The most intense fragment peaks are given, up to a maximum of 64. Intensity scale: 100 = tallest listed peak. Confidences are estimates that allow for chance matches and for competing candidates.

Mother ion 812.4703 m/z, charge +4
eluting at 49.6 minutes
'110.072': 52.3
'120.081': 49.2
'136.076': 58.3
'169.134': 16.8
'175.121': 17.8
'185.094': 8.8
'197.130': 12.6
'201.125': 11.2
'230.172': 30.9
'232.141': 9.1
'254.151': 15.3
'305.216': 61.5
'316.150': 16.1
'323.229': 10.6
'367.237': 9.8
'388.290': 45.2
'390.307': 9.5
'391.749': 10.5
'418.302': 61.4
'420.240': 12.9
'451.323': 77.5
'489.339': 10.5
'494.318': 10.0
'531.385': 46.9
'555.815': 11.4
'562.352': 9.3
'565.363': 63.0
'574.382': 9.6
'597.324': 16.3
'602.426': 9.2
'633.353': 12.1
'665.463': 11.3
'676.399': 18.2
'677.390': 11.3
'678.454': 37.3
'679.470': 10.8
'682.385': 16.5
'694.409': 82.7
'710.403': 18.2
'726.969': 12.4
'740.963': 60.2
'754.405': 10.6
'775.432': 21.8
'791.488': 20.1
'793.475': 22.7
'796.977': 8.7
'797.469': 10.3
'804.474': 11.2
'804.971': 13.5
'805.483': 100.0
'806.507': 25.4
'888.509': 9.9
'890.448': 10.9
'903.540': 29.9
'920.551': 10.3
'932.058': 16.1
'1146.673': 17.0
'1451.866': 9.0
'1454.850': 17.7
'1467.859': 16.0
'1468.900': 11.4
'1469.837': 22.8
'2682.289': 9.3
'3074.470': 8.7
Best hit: (+304.21)-ILFQNQK(+304.21)EPVGLSIDYVENK(+304.21)
Certainty: near certain
Other contenders: nothing close
Mods: a TMTpro tag on the N-terminus, a TMTpro tag on K7 and a TMTpro tag on K20
Theoretical neutral mass: 3245.8481 Da
Precursor mass error: +1.2 ppm
Backbone bonds with an ion: 13 of 19
From protein: Low-density lipoprotein receptor-related protein 1B (Lrp1b, Q9JI18)
Residues whose order the peaks leave open: Q6-K7, P9-V10, L12-Y16
Marked peaks: imm F 120.081, imm Y 136.076, PV-CO internal 169.134, PV internal 197.130, LS internal 201.125, PVG internal 254.151, cleaved tag 305.216, SID internal 316.150, PVGL internal 367.237, a1 390.307, b1 418.302, y1 451.323, b2 531.385, K(+304.21)E internal 562.352, y2 565.363, y3-H2O 676.399, y3-NH3 677.390, b3 678.454, y3 694.409, b7^2+ 740.963, y4 793.475, b8-NH3^2+ 796.977, b8^2+ 805.483, b4 806.507, b10^2+ 903.540, b5 920.551, b11^2+ 932.058

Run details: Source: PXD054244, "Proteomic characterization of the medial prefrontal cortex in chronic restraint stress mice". The sample material stems from Mus musculus. Chronic restraint stress was used to model depression in mice, and proteins of the medial prefrontal cortex were compared between stressed and control mice by TMT-labelled quantitative proteomics. Differential proteins were analysed for functional enrichment, pointing to synaptic function, autophagy and Wnt2b/beta-catenin signalling. Experimental condition: material: medial prefrontal cortex. Protein cleavage by trypsin. Mass spectrometer: Orbitrap Fusion Lumos.